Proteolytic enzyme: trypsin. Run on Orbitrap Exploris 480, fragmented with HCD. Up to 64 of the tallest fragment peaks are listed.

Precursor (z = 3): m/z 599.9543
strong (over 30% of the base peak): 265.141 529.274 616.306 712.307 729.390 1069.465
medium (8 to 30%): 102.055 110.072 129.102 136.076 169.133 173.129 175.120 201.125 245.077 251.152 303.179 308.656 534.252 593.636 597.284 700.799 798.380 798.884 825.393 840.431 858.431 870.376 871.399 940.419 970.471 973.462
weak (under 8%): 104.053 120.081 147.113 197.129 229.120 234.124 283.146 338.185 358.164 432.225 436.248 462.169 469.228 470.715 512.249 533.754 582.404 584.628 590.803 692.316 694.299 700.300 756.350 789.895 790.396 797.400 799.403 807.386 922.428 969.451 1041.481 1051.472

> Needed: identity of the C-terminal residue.
R, arginine.

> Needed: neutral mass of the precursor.
The value is 1796.841 Da, the product of (m/z − 1.00728) and 3.

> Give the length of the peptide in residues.
Peptide length = 16 residues.

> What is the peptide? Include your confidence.
LHSMGADIDELSPEQR - 99%

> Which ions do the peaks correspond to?
| m/z | ion |
|---|---|
| 102.06 | imm(E) |
| 104.05 | imm(M) |
| 110.07 | imm(H) |
| 173.13 | LS-CO internal |
| 175.12 | y1+ |
| 201.13 | LS internal |
| 229.12 | DI internal |
| 245.08 | DE internal |
| 251.15 | b2+ |
| 265.14 | y4++ |
| 303.18 | y2+ |
| 308.66 | y5++ |
| 338.19 | b3+ |
| 358.16 | IDE internal |
| 432.23 | y3+ |
| 469.23 | b4+ |
| 470.72 | b9++ |
| 512.25 | y4-NH3+ |
| 529.27 | y4+ |
| 597.28 | b6+ |
| 616.31 | y5+ |
| 694.30 | b7-H2O+ |
| 712.31 | b7+ |
| 729.39 | y6+ |
| 797.40 | a8+ |
| 807.39 | b8-H2O+ |
| 825.39 | b8+ |
| 840.43 | y7-H2O+ |
| 858.43 | y7+ |
| 940.42 | b9+ |
| 973.46 | y8+ |
| 1069.47 | b10+ |

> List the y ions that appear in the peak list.
y1, y2, y3, y4, y5, y6, y7 and y8.

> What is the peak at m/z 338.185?
The peak at m/z 338.185 is the ion b3+, which here means the first 3 residues (LHS), charge 1+.

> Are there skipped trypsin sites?
No missed cleavages.

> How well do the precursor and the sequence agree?
The computed m/z is 599.9527; the error is therefore +2.6 ppm.